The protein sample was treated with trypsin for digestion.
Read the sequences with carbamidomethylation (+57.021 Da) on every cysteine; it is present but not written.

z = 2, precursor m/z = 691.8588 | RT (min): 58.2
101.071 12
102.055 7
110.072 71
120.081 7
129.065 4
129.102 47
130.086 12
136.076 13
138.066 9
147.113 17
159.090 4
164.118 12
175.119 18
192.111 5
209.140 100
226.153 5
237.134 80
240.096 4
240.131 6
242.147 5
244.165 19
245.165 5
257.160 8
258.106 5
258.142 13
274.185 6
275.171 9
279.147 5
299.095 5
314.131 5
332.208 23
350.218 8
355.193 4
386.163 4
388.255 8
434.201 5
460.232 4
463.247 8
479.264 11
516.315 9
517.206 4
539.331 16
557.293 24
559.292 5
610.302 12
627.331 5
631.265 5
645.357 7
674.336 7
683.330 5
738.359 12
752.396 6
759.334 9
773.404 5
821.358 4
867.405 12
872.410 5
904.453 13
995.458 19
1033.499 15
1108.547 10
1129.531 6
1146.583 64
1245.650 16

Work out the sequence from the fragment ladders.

Since the precursor at m/z 691.8588 has charge 2+, its neutral mass is 1381.703 Da.

From the C-terminus, the y series, with water plus one proton (19.018) as its origin:
y1 147.113: +128.095 = K
y2 275.171: +128.058 = Q
y3 388.255: +113.084 = L/I
y4 516.315: +128.060 = Q
y5 645.357: +129.042 = E
y7 904.453: +259.096 = a gap, perhaps C(+57.02) + V, or M + Q
y8 1033.499: +129.046 = E
y9 1146.583: +113.084 = L/I
y10 1245.650: +99.067 = V
Delta (MH+ - last y): 137.06 = H

b ladder, read from the N-terminal end, beginning with a proton (1.007):
b2 237.134: +236.127 = a gap, perhaps H + V
b3 350.218: +113.084 = L/I
b4 479.264: +129.046 = E
b5 610.302: +131.038 = M
b6 738.359: +128.057 = Q
b7 867.405: +129.046 = E
b8 995.458: +128.053 = Q
b9 1108.547: +113.089 = L/I
Beyond the last b ion, up to the whole peptide (MH+, less water): 256.15 = a gap, perhaps K + Q

We match the spectrum to HVLEMQEQLQK, calculated mass 1381.702 Da. These steps cannot tell L from I.

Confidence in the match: 99%
Fragment assignments:
147.113	y(1)
275.171	y(2)
388.255	y(3)
516.315	y(4)
645.357	y(5)
904.453	y(7)
1033.499	y(8)
1146.583	y(9)
1245.650	y(10)
237.134	b(2)
350.218	b(3)
479.264	b(4)
610.302	b(5)
738.359	b(6)
867.405	b(7)
434.201	b(7) 2+
995.458	b(8)
1108.547	b(9)
129.102	y(1)-H2O
130.086	y(1)-NH3
257.160	y(2)-H2O
258.142	y(2)-NH3
332.208	b(3)-H2O
209.140	a(2)
240.096	internal-QE-H2O
258.106	internal-QE
517.206	internal-MQEQ
101.071	Imm-Q
102.055	Imm-E
110.072	Imm-H